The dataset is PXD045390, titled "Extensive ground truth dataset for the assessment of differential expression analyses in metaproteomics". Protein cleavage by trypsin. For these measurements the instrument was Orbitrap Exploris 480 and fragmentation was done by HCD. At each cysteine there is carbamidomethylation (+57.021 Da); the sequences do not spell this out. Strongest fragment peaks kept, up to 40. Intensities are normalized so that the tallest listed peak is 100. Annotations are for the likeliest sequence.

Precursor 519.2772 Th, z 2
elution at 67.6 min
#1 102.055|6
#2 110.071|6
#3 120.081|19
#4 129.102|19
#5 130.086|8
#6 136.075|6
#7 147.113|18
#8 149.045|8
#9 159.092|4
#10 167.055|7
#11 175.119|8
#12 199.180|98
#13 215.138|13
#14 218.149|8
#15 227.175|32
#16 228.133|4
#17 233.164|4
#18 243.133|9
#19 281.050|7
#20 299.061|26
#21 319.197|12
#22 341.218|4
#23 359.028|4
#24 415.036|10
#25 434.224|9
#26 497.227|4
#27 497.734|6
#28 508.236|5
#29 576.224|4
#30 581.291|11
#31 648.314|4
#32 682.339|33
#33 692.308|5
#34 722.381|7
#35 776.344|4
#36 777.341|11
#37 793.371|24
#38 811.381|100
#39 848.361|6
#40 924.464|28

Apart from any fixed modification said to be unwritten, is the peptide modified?
No modification to report.

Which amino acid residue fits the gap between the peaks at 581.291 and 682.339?
With a residue mass of 101.048, threonine (T) matches the gap of 101.048.

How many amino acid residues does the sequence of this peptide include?
9 residues in total.

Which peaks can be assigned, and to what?
147.113 = y1, 218.149 = y2, 319.197 = y3, 434.224 = y4, 581.291 = y5, 682.339 = y6, 811.381 = y7, 924.464 = y8, 227.175 = b2, 129.102 = y1-H2O, 130.086 = y1-NH3, 793.371 = y7-H2O, 199.180 = a2, 215.138 = int. LE-CO, 243.133 = int. LE, 102.055 = imm(E), 120.081 = imm(F)

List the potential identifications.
{"LLETFDTAK": "confident"}

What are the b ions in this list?
b2.

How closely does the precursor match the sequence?
With a calculated m/z of 519.2793, the error comes to -4.1 ppm.